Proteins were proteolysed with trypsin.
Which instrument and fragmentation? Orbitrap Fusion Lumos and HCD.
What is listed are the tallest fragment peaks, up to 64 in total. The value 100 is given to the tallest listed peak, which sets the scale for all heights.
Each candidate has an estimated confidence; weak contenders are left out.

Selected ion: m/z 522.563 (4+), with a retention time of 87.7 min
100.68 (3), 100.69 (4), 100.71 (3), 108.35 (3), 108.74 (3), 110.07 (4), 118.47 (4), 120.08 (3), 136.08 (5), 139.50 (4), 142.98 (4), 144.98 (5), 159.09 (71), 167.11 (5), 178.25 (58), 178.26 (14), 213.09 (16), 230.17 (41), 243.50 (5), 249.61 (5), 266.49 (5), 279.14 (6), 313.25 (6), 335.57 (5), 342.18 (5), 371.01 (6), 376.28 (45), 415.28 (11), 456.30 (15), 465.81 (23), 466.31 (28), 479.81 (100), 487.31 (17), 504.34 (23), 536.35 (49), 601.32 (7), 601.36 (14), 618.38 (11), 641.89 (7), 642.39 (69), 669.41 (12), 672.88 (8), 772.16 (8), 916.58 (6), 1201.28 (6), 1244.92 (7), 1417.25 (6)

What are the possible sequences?
[TMT6plex]-LK[TMT6plex]EEIPDWNQK[TMT6plex]
Match confidence: 99%

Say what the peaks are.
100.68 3 ?
100.69 4 ?
100.71 3 ?
108.35 3 ?
108.74 3 ?
110.07 4 ?
118.47 4 ?
120.08 3 ?
136.08 5 ?
139.50 4 ?
142.98 4 ?
144.98 5 ?
159.09 71 imm(W)
167.11 5 ?
178.25 58 ?
178.26 14 ?
213.09 16 int PD
230.17 41 tag ion
243.50 5 ?
249.61 5 ?
266.49 5 ?
279.14 6 ?
313.25 6 ?
335.57 5 ?
342.18 5 ?
371.01 6 ?
376.28 45 y(1)
415.28 11 b(3)^2+
456.30 15 ?
465.81 23 ?
466.31 28 ?
479.81 100 b(4)^2+
487.31 17 y(2)-NH3
504.34 23 y(2)
536.35 49 b(5)^2+
601.32 7 ?
601.36 14 y(3)-NH3
618.38 11 y(3)
641.89 7 ?
642.39 69 b(7)^2+
669.41 12 ?
672.88 8 ?
772.16 8 ?
916.58 6 ?
1201.28 6 ?
1244.92 7 ?
1417.25 6 ?